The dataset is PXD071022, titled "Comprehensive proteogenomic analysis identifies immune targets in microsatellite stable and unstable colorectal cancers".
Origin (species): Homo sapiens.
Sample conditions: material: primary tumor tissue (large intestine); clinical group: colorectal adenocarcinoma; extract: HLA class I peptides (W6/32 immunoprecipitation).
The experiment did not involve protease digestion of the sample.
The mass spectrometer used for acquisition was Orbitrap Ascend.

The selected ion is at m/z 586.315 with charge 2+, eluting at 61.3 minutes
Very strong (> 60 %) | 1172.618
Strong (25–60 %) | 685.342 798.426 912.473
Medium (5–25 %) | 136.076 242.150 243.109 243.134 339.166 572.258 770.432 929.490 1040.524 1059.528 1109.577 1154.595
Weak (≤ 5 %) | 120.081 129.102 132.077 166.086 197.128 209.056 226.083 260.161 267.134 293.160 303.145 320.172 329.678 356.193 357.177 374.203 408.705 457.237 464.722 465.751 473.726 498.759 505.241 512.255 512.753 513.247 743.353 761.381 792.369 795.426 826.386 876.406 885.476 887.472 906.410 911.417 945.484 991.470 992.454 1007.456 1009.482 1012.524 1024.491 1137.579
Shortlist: {"YRHDLINQL": "very strong, 99%"}
Mods: none | Monoisotopic mass: 1170.6146 Da | Matched intensity: 50%
Peaks accounted for: Imm-Y at 136.08 | y2-18 at 242.15 | NQ internal at 243.11 | y2-17 at 243.13 | y2 at 260.16 | b2-17 at 303.15 | b2 at 320.17 | y3-18 at 356.19 | y3-17 at 357.18 | y3 at 374.20 | b8-17(2+) at 512.26 | b4 at 572.26 | b5 at 685.34 | a6 at 770.43 | b6 at 798.43 | b7 at 912.47 | b8 at 1040.52